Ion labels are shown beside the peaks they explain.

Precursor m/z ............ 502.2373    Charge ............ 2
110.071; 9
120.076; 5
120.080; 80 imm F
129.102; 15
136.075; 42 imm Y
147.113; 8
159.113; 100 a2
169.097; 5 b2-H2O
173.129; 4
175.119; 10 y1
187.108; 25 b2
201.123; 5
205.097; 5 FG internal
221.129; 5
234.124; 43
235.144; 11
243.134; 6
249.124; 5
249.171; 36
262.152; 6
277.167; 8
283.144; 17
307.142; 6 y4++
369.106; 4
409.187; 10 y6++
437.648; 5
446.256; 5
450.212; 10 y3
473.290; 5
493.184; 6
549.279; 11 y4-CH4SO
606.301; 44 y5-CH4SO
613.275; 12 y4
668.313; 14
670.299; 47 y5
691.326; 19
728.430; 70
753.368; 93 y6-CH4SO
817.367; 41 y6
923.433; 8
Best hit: SVFGYQM[+15.9949]R [high, 99%]
Modified residues: oxidation on M7
Cleavages seen: 5 of 7
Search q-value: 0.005
Organism: Flavobacterium johnsoniae
Precursor neutral mass: 1002.460 Da
Residues whose order the peaks leave open: S1-V2, Q6-M7

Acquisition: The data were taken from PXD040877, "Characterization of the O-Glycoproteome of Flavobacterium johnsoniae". The sample analysed here came from Flavobacterium johnsoniae UW101. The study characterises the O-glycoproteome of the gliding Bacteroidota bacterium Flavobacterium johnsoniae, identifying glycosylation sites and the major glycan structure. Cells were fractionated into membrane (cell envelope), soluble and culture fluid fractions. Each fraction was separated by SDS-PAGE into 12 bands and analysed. Sample conditions: strain: UW101; extract: SDS-PAGE gel bands, trypsin digest. The digestion used trypsin. Instrument = Orbitrap Fusion Lumos.